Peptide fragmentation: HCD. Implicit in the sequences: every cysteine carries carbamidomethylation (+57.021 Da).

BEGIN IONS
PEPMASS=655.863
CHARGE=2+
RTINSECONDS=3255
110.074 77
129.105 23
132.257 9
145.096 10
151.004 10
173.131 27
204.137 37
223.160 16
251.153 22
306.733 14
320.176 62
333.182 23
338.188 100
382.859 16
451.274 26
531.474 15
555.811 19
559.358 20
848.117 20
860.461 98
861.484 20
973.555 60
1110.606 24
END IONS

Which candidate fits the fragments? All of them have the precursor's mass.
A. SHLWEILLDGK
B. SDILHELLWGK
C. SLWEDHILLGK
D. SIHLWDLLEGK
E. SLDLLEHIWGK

D (SIHLWDLLEGK).

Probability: 0.99
Fragment ions: 110.074 = imm(H) | 129.105 = y(1)-H2O | 173.131 = a(2) | 204.137 = y(2) | 223.160 = int. IH-CO | 251.153 = int. IH | 320.176 = b(3)-H2O | 333.182 = y(3) | 338.188 = b(3) | 451.274 = b(4) | 555.811 = y(9) 2+ | 559.358 = y(5) | 860.461 = y(7) | 973.555 = y(8) | 1110.606 = y(9)